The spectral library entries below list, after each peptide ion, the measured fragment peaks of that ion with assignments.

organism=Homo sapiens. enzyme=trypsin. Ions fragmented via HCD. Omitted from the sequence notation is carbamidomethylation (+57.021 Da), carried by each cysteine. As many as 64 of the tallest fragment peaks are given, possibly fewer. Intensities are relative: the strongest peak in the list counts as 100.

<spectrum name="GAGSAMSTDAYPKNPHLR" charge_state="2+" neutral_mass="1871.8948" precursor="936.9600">
<mz>129.103 175.119 186.088 198.088 255.110 273.120 288.204 298.151 309.120 326.147 344.156 381.189 382.173 399.199 400.166 413.179 457.187 475.198 486.232 522.315 544.220 562.231 627.257 636.358 656.342 699.860 760.296 764.454 765.382 778.303 800.899 813.327 830.906 831.331 844.419 844.485 849.344 861.506 872.924 884.349 895.309 901.639 906.645 906.983 908.449 916.966 917.300 918.943 927.953 976.384 984.414 994.396 1012.407 1024.569 1095.606 1210.636 1311.680 1333.582 1335.598 1351.596 1398.714 1529.751 1600.784 1698.794</mz>
<intensity>6 21 3 3 1 5 4 2 5 8 9 2 3 11 2 3 10 6 1 50 2 3 2 16 2 13 3 2 11 11 7 2 4 8 6 3 7 100 13 1 2 2 2 1 2 2 2 9 20 3 2 9 10 23 30 19 18 4 2 13 26 11 4 3</intensity>
<ion>"" "y1" "b3" "" "b4-H2O" "b4" "y2" "" "" "b5-H2O" "b5" "" "" "" "" "" "b6-H2O" "b6" "" "y4" "b7-H2O" "b7" "" "y5" "y11²⁺" "y12²⁺" "b9-H2O" "y6" "y13²⁺" "b9" "y14²⁺" "" "" "b10-H2O" "y15²⁺" "y7-NH3" "b10" "y7" "y16²⁺" "" "" "" "" "" "y17²⁺" "" "" "" "parent-H2O²⁺" "" "a11" "b11-H2O" "b11" "y8" "y9" "y10" "y11" "b14-H2O" "" "b14" "y12" "y13" "y14" "b17"</ion>
</spectrum>
Probability correct: 0.99

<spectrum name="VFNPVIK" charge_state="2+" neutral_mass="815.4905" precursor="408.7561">
<mz>110.072 120.082 129.103 130.087 136.077 147.114 165.056 169.135 173.129 175.120 182.082 185.166 195.077 197.130 199.181 212.104 219.151 226.156 242.188 244.167 245.093 247.146 249.126 260.198 262.120 268.659 283.145 283.178 284.010 293.162 294.145 310.214 311.141 311.173 338.146 349.004 359.174 359.267 361.189 366.931 396.263 424.258 430.246 440.250 441.215 451.234 456.321 458.243 506.265 531.310 535.327 543.330 552.355 553.340 554.304 564.319 570.365 572.365 581.333 589.359 700.406 702.446 717.433 728.407</mz>
<intensity>3 90 11 6 13 16 3 9 2 4 6 2 3 16 4 14 100 2 4 20 2 28 2 27 15 2 12 5 2 8 8 11 3 36 3 2 6 6 5 2 2 14 7 2 3 2 65 13 2 2 2 2 10 14 3 2 96 3 4 4 2 2 91 3</intensity>
<ion>"" "immonium F" "y1-H2O" "y1-NH3" "" "y1" "" "internal PV-CO" "" "" "" "" "" "internal PV" "" "internal NP" "a2" "" "y2-H2O" "" "" "b2" "" "y2" "internal FN" "" "" "" "" "" "" "internal PVI" "" "internal NPV" "" "" "internal FNP" "y3" "b3" "" "" "internal NPVI" "a4" "" "b4-NH3" "" "y4" "b4" "" "" "" "" "" "y5-NH3" "" "" "y5" "" "" "" "y6-NH3" "" "y6" ""</ion>
</spectrum>
Probability correct: 0.99

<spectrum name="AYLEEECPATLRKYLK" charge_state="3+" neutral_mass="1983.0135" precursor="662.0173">
<mz>101.072 102.056 104.053 110.072 119.050 120.081 129.102 133.043 136.076 137.117 143.118 147.113 157.134 159.092 173.129 175.119 185.129 185.165 187.145 201.123 207.113 215.139 217.082 235.108 243.134 249.159 260.197 267.123 283.145 298.140 304.166 311.139 331.140 348.193 517.277 527.263 545.271 545.340 625.363 637.387 651.665 653.331 677.322 689.881 727.359 745.387 745.894 754.401 754.900 789.373 795.396 800.451 801.423 809.916 812.394 818.922 853.415 867.456 875.464 877.439 878.398 894.959 1005.429 1089.677</mz>
<intensity>7 7 6 10 9 31 27 4 100 13 5 14 6 14 12 7 8 8 7 15 89 25 7 67 24 15 8 8 4 9 8 7 12 10 22 10 15 5 14 8 6 11 11 20 7 13 15 44 48 8 8 7 7 24 11 66 8 8 71 9 7 15 10 17</intensity>
<ion>"" "immonium E" "" "" "" "" "y1-H2O" "immonium C(cam)" "immonium Y" "" "" "y1" "" "" "" "" "" "" "internal TL-CO" "" "a2" "internal TL" "" "b2" "internal LE" "" "y2" "" "" "" "" "" "" "b3" "" "" "" "y9²⁺" "y10²⁺" "" "" "" "" "y11²⁺" "" "" "y12-NH3²⁺" "y12²⁺" "y12²⁺ 13C" "" "" "" "" "y13-H2O²⁺" "" "y13²⁺" "" "" "y14²⁺" "" "" "" "" "y9"</ion>
</spectrum>
Probability correct: 0.99